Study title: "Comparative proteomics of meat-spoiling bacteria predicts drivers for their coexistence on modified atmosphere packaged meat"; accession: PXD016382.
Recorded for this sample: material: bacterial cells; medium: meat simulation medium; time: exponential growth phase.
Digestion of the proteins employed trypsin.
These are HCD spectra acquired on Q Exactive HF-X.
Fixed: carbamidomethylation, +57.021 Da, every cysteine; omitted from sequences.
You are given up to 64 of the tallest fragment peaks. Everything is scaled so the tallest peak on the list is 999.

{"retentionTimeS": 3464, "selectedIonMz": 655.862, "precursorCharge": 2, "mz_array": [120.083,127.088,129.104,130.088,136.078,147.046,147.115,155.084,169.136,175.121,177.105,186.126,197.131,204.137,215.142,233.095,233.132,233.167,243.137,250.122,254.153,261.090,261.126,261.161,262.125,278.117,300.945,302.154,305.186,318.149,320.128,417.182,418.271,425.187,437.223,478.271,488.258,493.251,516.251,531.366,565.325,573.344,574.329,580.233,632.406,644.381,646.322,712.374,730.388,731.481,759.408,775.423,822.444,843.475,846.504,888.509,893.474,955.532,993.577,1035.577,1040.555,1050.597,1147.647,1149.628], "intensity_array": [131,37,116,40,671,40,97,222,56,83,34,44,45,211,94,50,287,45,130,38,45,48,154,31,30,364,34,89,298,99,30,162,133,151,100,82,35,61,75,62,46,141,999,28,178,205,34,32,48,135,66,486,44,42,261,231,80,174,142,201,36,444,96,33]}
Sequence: YPGFDVTLLTGK (99%)
Elemental formula: C62H95N13O18 | Explained intensity: 61% | Bonds covered: 10 of 11 | Neutral mass: 1309.709 Da | Order not fixed by the main ion series: T7-L8
Annotation: 120.083 imm(F); 127.088 int. PG-CO; 129.104 y1-H2O; 130.088 y1-NH3; 136.078 imm(Y); 147.115 y1; 155.084 int. PG; 186.126 y2-H2O; 197.131 int. TL-H2O; 204.137 y2; 215.142 int. TL; 233.132 a2; 261.126 b2; 302.154 int. PGF; 305.186 y3; 318.149 b3; 320.128 int. GFD; 417.182 int. PGFD; 418.271 y4; 516.251 int. PGFDV; 565.325 y11-H2O²⁺; 574.329 y11²⁺; 632.406 y6; 731.481 y7; 846.504 y8; 993.577 y9; 1050.597 y10; 1147.647 y11
Likely co-fragmented peptide: YNFIMAGLVER [z=2] - 175.121 y1; 278.117 b2; 425.187 b3; 573.344 y5; 644.381 y6; 775.423 y7; 888.509 y8; 1035.577 y9; 1149.628 y10